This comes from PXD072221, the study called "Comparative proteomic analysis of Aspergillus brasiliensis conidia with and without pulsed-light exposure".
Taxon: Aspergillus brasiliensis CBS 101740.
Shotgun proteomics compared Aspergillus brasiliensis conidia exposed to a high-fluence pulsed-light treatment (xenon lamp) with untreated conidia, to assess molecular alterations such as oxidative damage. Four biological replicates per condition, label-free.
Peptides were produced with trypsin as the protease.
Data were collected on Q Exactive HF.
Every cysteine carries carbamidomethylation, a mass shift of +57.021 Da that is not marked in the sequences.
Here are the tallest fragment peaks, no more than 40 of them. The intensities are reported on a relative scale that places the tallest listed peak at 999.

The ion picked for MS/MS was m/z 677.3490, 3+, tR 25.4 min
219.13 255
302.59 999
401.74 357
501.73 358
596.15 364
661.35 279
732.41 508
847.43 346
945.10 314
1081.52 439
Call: RTLASKYEAYDAATSVQR, about even
Measured neutral mass: 2029.025 Da
Matched peaks: 401.74 is b(7)-H2O^2 | 661.35 is y(6) | 732.41 is y(7) | 847.43 is y(8) | 1081.52 is y(10)